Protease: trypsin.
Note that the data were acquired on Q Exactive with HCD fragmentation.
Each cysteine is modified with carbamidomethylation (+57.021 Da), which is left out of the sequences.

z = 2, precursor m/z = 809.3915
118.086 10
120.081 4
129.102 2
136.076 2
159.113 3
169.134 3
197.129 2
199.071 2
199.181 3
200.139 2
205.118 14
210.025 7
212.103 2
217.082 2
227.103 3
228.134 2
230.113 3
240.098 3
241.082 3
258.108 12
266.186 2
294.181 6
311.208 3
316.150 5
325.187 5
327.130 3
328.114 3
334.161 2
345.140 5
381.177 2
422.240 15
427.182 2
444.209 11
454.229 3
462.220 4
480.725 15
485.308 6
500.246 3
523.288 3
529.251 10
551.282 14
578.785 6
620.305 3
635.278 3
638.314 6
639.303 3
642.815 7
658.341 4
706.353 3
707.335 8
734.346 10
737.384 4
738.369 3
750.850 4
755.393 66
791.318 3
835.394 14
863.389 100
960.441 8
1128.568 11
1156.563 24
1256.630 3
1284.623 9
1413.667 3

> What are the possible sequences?
1. IDRDSFEPPVQESV - 0.99

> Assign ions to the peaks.
m/z 118.086: y1
m/z 120.081: immonium F
m/z 169.134: int PV-28
m/z 197.129: int PV
m/z 199.071: int ES-18
m/z 200.139: int VQ-28
m/z 205.118: y2
m/z 217.082: int ES
m/z 227.103: int EP
m/z 228.134: int VQ
m/z 230.113: int QE-28
m/z 240.098: int QE-18
m/z 258.108: int QE
m/z 294.181: int PPV
m/z 316.150: y3-18
m/z 325.187: int PVQ
m/z 327.130: int QES-18
m/z 334.161: y3
m/z 345.140: int QES
m/z 422.240: int PPVQ
m/z 444.209: y4-18
m/z 454.229: int PVQE
m/z 462.220: y4
m/z 480.725: b8(2+)
m/z 500.246: b4
m/z 529.251: b9(2+)
m/z 551.282: int PPVQE
m/z 578.785: b10(2+)
m/z 638.314: int PPVQES
m/z 642.815: b11(2+)
m/z 658.341: y6
m/z 706.353: a6
m/z 707.335: b12(2+)
m/z 734.346: b6
m/z 737.384: y7-18
m/z 738.369: y7-17
m/z 750.850: b13(2+)
m/z 755.393: y7
m/z 835.394: a7
m/z 863.389: b7
m/z 960.441: b8
m/z 1128.568: a10
m/z 1156.563: b10
m/z 1256.630: a11
m/z 1284.623: b11
m/z 1413.667: b12

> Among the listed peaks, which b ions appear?
b4, b6, b7, b8, b9, b10, b11, b12 and b13.

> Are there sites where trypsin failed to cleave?
The peptide has 1, after R3.

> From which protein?
Small ribosomal subunit protein eS1 (PLOB_00033181, A0ABN8P2M3), residues 280 to 293.

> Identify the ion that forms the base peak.
m/z 863.389, ion b7, the first 7 residues (IDRDSFE), charge 1+.